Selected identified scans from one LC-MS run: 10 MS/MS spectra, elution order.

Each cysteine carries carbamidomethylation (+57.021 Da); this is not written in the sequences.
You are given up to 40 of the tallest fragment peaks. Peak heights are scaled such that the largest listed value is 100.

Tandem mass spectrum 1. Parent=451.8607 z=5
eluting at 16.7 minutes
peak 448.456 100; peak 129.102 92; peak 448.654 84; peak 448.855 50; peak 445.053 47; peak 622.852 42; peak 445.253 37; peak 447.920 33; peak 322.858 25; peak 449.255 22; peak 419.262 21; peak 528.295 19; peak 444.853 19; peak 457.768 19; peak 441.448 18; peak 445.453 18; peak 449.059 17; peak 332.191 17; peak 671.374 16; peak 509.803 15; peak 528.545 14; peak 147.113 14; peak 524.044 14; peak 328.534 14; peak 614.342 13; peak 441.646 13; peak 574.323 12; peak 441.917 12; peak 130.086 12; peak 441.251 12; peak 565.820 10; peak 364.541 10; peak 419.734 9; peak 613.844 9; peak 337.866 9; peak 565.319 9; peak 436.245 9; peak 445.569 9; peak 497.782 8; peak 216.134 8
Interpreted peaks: precursor-NH3 5+ 448.456, y1-H2O 129.102, precursor-NH3 5+ iso1 448.654, precursor-NH3 5+ iso2 448.855, y11 2+ 622.852, y12 3+ 447.920, b8-NH3 2+ 449.255, y4 419.262, b8 2+ 457.768, precursor-NH3 5+ iso3 449.059, y12 2+ 671.374, y9 2+ 509.803, y1 147.113, y11-NH3 2+ 614.342, y10 2+ 574.323, y1-NH3 130.086, y10-H2O 2+ iso1 565.820, y11-H2O 2+ 613.844, b9 3+ 337.866, y10-H2O 2+ 565.319, b9-NH3 2+ 497.782
Candidates:
* KEESKKALPPEKKQNTGSKK, 90%
Modifications: none; Formula: C97H171N29O32; Backbone bonds with an ion: 6 of 19; Protein: Heterogeneous nuclear ribonucleoprotein U (HNRNPU, Q00839); Observed mass: 2254.267 Da

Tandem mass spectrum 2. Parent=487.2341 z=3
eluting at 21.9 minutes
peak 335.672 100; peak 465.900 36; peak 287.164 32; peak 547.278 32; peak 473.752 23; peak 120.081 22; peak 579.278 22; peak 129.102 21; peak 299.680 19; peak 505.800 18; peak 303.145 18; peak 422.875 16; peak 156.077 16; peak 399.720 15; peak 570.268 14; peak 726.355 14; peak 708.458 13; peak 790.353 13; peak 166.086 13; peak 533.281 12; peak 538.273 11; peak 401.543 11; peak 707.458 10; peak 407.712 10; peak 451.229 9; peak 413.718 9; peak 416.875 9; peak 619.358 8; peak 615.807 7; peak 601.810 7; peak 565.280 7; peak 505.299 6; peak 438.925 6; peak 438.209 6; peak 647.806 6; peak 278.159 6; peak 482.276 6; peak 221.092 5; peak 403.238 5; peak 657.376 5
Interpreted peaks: b6 2+ 335.672, precursor-CH4SO 3+ 465.900, immonium F 120.081, b11 2+ 579.278, y2 303.145, b11-H2O 2+ 570.268, y7-CH4SO 726.355, y7 790.353, y1 166.086, b8 2+ 413.718, b12 2+ 647.806, b5 2+ 278.159
Candidates:
* GGRQRN[+0.9840]GVM[+15.9949]PSHF, 90%
Modifications: deamidation on N6 and oxidation on M9; Formula: C60H94N22O19S; Backbone bonds with an ion: 5 of 12; Protein: Small ribosomal subunit protein eS19 (RPS19, P39019); Observed mass: 1458.680 Da

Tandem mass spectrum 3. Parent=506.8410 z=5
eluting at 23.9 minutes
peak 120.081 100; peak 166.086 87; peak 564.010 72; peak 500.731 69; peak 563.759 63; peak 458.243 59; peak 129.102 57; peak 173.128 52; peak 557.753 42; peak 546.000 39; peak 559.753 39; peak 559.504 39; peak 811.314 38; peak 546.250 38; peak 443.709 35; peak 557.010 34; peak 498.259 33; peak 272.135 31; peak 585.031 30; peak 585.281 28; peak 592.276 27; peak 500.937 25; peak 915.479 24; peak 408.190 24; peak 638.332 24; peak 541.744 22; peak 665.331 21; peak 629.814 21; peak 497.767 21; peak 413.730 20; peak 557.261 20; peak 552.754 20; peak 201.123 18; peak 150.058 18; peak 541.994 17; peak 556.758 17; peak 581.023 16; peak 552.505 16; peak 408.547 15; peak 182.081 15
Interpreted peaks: immonium F 120.081, y1 166.086, b9 2+ 500.731, b10 2+ 557.753, b8 2+ 443.709, b4 2+ 272.135, b7 2+ 408.190, y11 2+ 665.331, y10 2+ 629.814
Candidates:
* RRDDNSAANNSANEKERHDAIF, 90%
Modifications: none; Formula: C101H160N38O39; Backbone bonds with an ion: 8 of 21; Protein: Eukaryotic translation initiation factor 4 gamma 2 (EIF4G2, P78344); Observed mass: 2529.169 Da

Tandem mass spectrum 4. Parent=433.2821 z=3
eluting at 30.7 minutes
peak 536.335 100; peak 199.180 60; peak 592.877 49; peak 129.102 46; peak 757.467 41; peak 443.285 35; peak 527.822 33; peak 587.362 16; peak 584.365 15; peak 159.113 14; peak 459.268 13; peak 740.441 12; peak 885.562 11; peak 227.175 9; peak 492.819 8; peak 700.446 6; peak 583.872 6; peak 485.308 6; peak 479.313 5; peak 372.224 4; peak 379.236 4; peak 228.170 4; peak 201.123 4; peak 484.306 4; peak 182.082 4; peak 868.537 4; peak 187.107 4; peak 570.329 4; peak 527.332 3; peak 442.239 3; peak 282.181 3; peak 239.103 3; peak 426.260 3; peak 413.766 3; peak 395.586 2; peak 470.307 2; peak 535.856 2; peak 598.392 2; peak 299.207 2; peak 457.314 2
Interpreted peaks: y10 2+ 536.335, a2 199.180, y11 2+ 592.877, y7 757.467, y8 2+ 443.285, y10-NH3 2+ 527.822, y5 587.362, y11-NH3 2+ 584.365, int(SV-CO) 159.113, y4 459.268, y7-NH3 740.441, y8 885.562, b2 227.175, y9 2+ 492.819, y6 700.446, y11-H2O 2+ 583.872, int(SVKG) 372.224, y7 2+ 379.236, int(VK) 228.170, int(IS) 201.123, y9-NH3 2+ 484.306, y8-NH3 868.537, int(SV) 187.107, y10-H2O 2+ 527.332, y4-NH3 442.239, y11 3+ 395.586, b6 598.392, int(KGI) 299.207
Candidates:
* IISVKGIKGRLN, 99%
Modifications: none; Formula: C58H108N18O15; Backbone bonds with an ion: 8 of 11; Protein: Large ribosomal subunit protein uL14 (RPL23, P62829); Observed mass: 1296.824 Da

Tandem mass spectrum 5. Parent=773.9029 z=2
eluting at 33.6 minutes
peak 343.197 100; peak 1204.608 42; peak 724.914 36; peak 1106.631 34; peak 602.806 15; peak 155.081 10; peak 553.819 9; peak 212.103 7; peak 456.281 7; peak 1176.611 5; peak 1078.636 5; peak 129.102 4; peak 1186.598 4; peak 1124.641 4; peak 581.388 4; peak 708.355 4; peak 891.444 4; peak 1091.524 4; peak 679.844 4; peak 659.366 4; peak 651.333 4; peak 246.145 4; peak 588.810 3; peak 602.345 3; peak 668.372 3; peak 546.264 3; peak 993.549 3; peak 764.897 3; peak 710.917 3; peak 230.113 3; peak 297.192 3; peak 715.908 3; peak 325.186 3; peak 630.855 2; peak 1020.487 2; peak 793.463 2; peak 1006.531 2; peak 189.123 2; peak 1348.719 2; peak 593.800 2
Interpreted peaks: y4 343.197, b10 1204.608, precursor-H3PO4 2+ 724.914, b10-H3PO4 1106.631, b10 2+ 602.806, int(PG) 155.081, b10-H3PO4 2+ 553.819, int(PGG) 212.103, y5 456.281, a10 1176.611, b10-H2O 1186.598, b5-H3PO4 581.388, b13 2+ 708.355, b7 891.444, b9 1091.524, b12 2+ 679.844, b13-H3PO4 2+ 659.366, b11 2+ 651.333, y3 246.145, b11-H3PO4 2+ 602.345, b9 2+ 546.264, b9-H3PO4 993.549, precursor-H2O 2+ 764.897, y4-H2O 325.186, b12-H3PO4 2+ 630.855, b8 1020.487, b7-H3PO4 793.463, y2 189.123, b10-H2O 2+ 593.800
Candidates:
* KVKRS[+79.9663]PDEALPGGL, 85%
* another sequence or form, 15%
Modifications: phosphorylation on S5; Formula: C64H112N19O23P; Backbone bonds with an ion: 7 of 13; Protein: Protein PRRC2B (PRRC2B, Q5JSZ5); Observed mass: 1545.791 Da

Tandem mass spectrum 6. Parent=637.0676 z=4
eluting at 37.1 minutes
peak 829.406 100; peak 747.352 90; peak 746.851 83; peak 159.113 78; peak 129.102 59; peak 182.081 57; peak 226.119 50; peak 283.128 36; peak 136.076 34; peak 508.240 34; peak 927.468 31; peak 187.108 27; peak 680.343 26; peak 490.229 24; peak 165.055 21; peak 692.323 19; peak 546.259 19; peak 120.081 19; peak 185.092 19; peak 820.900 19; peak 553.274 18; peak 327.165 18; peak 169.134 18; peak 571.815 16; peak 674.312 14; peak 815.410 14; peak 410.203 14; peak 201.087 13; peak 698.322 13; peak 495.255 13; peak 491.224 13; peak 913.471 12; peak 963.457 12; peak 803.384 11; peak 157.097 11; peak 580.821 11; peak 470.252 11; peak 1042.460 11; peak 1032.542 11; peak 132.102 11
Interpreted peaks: b16 2+ 829.406, y1 182.081, int(PQ) 226.119, y2 283.128, immonium Y 136.076, y4 508.240, b18 2+ 927.468, b12 2+ 680.343, y4-H2O 490.229, y6 692.323, immonium F 120.081, int(PS) 185.092, b16-NH3 2+ 820.900, b16 3+ 553.274, int(PQT) 327.165, y6-H2O 674.312, int(PSPQ) 410.203, int(PSGGPV) 495.255, b7 803.384, int(PS-CO) 157.097, b4 470.252
Candidates:
* KGFHFADSKQNVPSGGPVPSPQTY, 90%
Modifications: none; Formula: C115H169N31O35; Backbone bonds with an ion: 8 of 23; Protein: Protein PRRC2B (PRRC2B, Q5JSZ5); Observed mass: 2544.241 Da

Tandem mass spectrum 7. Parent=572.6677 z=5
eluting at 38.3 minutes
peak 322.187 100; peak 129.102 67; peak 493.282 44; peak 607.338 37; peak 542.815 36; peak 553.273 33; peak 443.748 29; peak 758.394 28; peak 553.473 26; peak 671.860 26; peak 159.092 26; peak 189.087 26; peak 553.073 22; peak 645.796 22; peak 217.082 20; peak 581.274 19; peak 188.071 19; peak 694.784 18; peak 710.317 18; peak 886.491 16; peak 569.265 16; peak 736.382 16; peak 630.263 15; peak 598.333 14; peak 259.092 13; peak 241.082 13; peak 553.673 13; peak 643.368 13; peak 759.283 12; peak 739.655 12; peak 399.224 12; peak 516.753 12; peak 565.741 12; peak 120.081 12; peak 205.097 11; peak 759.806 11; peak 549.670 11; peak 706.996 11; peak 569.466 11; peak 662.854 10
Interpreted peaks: y5 2+ 322.187, y8 2+ 493.282, y10 2+ 607.338, y9 2+ 542.815, precursor-H3PO4 5+ iso1 553.273, y7 2+ 443.748, y6 758.394, precursor-H3PO4 5+ iso2 553.473, y11 2+ 671.860, immonium W 159.092, a2 189.087, precursor-H3PO4 5+ 553.073, b11-H3PO4 2+ 645.796, b2 217.082, b10-H3PO4 2+ 581.274, b11 2+ 694.784, b12-H3PO4 2+ 710.317, y7 886.491, precursor-NH3 5+ 569.265, y12 2+ 736.382, b10 2+ 630.263, y10-H2O 2+ 598.333, int(EE) 259.092, int(EE-H2O) 241.082, precursor-H3PO4 5+ iso3 553.673, y5 643.368, b18 3+ 739.655, b9-H3PO4 2+ 516.753, b9 2+ 565.741, immonium F 120.081, y1 205.097, precursor-NH3 5+ iso1 569.466, y11-H2O 2+ 662.854
Candidates:
* SEKLKFS[+79.9663]DDEEEEEVVKDGRPKW, 85%
* S[+79.9663]EKLKFSDDEEEEEVVKDGRPKW, 10%
These differ only in where the modification sits.
Modifications: phosphorylation on S7; Formula: C121H188N31O47P; Backbone bonds with an ion: 12 of 22; Protein: Protein PRRC2B (PRRC2B, Q5JSZ5); Observed mass: 2858.302 Da

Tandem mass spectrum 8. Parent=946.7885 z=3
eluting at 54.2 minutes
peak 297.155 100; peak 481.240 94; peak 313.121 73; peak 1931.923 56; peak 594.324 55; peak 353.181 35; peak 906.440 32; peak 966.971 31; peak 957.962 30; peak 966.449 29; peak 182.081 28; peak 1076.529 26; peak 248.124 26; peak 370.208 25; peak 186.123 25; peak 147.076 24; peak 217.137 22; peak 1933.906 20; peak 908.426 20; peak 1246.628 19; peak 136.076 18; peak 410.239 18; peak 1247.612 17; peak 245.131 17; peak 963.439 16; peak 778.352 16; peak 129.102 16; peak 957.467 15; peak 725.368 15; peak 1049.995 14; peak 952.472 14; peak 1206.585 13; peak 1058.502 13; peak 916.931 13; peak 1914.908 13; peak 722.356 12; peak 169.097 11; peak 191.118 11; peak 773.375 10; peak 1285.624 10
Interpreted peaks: int(PAQ) 297.155, int(PSPAQ) 481.240, y2 313.121, b19 1931.923, int(PSPAQI) 594.324, int(PSPA) 353.181, y8 906.440, b19-NH3 2+ 957.962, b19 2+ 966.449, y1 182.081, b10 1076.529, int(IM-CO) 217.137, b18-NH3 2+ 908.426, b12 1246.628, immonium Y 136.076, int(PAQI) 410.239, int(IM) 245.131, b9 963.439, b7 778.352, b19-H2O 2+ 957.467, b21-NH3 2+ 1049.995, b24 2+ 1206.585, b21 2+ 1058.502, b18 2+ 916.931, b19-NH3 1914.908, y6 722.356, int(PA) 169.097, a2 191.118, b15 2+ 773.375, b13-H2O 1285.624
Candidates:
* AFGENKMGQLGLGNQTDAVPSPAQIMY at M+1, 90%
Modifications: none; Formula: C123H193N33O40S2; Backbone bonds with an ion: 11 of 26; Protein: Protein RCC2 (RCC2, Q9P258); Observed mass: 2837.344 Da (M+1 peak)

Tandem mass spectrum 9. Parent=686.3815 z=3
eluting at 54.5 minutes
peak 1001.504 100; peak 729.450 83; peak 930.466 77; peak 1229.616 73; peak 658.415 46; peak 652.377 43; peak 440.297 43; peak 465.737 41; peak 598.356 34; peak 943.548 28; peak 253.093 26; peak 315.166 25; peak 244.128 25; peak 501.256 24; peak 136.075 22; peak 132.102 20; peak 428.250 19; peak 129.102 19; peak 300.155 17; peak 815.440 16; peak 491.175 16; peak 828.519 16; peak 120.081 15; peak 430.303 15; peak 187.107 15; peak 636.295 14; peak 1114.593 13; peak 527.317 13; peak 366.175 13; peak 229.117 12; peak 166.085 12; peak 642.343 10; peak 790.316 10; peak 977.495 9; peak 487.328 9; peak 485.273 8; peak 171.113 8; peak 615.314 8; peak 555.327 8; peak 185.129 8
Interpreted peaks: b9 1001.504, y7 729.450, b8 930.466, b11 1229.616, y6 658.415, b6 652.377, b4 440.297, b8 2+ 465.737, y9 943.548, int(AN[+0.9840]K) 315.166, int(N[+0.9840]K) 244.128, b9 2+ 501.256, immonium Y 136.075, y1 132.102, int(AN[+0.9840]KI) 428.250, int(DAL) 300.155, b7 815.440, int(PDYD) 491.175, y8 828.519, b2-NH3 2+ 120.081, b10 1114.593, int(LD) 229.117, int(VA) 171.113, b11 2+ 615.314, y11-H2O 2+ 555.327, int(LA) 185.129
Candidates:
* VRLAPDYDALDVAN[+0.9840]KIGII, 90%
Modifications: deamidation on N14; Formula: C93H153N23O29; Backbone bonds with an ion: 10 of 18; Protein: Large ribosomal subunit protein uL23 (RPL23A, P62750); Observed mass: 2056.123 Da

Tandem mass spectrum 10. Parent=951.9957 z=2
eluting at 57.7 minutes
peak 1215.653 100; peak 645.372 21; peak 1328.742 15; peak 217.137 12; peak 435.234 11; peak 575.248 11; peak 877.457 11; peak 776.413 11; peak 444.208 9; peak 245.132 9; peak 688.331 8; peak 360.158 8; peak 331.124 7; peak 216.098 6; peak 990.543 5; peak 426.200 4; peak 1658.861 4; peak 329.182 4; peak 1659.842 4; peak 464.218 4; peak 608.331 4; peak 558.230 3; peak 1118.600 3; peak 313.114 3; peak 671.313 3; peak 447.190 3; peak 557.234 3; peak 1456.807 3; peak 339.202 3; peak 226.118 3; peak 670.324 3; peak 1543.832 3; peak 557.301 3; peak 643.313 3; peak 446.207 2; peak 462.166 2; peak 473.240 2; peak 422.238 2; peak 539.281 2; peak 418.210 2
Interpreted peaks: y10 1215.653, y5 645.372, y11 1328.742, a2 217.137, y3 435.234, b5 575.248, y7 877.457, y6 776.413, int(LDSQ) 444.208, b2 245.132, b6 688.331, b3 360.158, int(DSQ) 331.124, int(SQ) 216.098, y8 990.543, y14 1658.861, int(SQL) 329.182, y10 2+ 608.331, y9 1118.600, int(DSQ-H2O) 313.114, b6-NH3 671.313, b4 447.190, b5-H2O 557.234, y12 1456.807, int(QLP) 339.202, int(PQ) 226.118, b6-H2O 670.324, y13 1543.832, y3-NH3 418.210
Candidates:
* MLDSQLPQLTMPLPRY, 99%
Modifications: none; Formula: C85H139N21O24S2; Backbone bonds with an ion: 11 of 15; Protein: Protein PRRC2B (PRRC2B, Q5JSZ5); Observed mass: 1901.977 Da

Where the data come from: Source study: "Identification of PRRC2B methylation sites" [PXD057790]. The sample was obtained from Homo sapiens. Recorded for this sample: strain: HEK 293T; extract: chymotrypsin digest. The proteins underwent chymotrypsin digestion. Instrument: Q Exactive, HCD.